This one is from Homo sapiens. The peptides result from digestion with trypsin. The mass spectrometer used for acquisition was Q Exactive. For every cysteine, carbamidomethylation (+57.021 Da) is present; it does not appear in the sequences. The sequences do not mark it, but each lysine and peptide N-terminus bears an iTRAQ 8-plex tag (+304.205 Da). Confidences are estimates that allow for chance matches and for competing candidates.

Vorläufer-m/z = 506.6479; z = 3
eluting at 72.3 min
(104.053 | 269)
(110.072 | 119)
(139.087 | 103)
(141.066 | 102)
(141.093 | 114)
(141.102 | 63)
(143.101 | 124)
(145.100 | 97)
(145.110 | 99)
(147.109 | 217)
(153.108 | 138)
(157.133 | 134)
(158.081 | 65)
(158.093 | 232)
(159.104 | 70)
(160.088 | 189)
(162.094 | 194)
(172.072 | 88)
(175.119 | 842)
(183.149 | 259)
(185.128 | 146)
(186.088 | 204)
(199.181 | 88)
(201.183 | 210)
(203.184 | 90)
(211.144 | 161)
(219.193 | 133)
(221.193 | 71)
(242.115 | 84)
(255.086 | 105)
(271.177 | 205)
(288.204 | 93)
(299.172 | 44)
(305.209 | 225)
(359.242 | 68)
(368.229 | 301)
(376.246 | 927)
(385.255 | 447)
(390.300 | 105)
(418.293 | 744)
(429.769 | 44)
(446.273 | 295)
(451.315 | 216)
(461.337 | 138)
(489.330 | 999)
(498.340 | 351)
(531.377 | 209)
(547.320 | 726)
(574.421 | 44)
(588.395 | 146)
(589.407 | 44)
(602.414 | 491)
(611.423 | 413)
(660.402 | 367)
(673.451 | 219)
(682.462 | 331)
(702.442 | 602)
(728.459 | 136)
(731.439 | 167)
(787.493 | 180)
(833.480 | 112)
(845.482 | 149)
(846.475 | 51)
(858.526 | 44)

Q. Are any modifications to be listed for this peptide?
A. No.

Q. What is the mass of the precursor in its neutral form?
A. Result 1516.922 Da; calc: (m/z − 1.00728) × 3.

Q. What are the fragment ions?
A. 175.12 y1, 288.20 y2, 359.24 y3, 446.27 y4, 547.32 y5, 660.40 y6, 731.44 y7, 845.48 y8, 376.25 b1, 489.33 b2, 602.41 b3, 673.45 b4, 787.49 b5, 858.53 b6, 158.09 y1-NH3, 271.18 y2-NH3, 461.34 a2, 574.42 a3, 157.13 LA-CO internal, 185.13 LA internal, 186.09 AN internal, 299.17 LAN internal

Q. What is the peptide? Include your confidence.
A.
1. ALLANALTSALR, very strong
Likely co-fragmented peptide: LIGNMALLPIR/3 at m/z 505.65, with 385.26 y3, 498.34 y4, 531.38 b2, 611.42 y5, 682.46 y6, 702.44 b4, 833.48 b5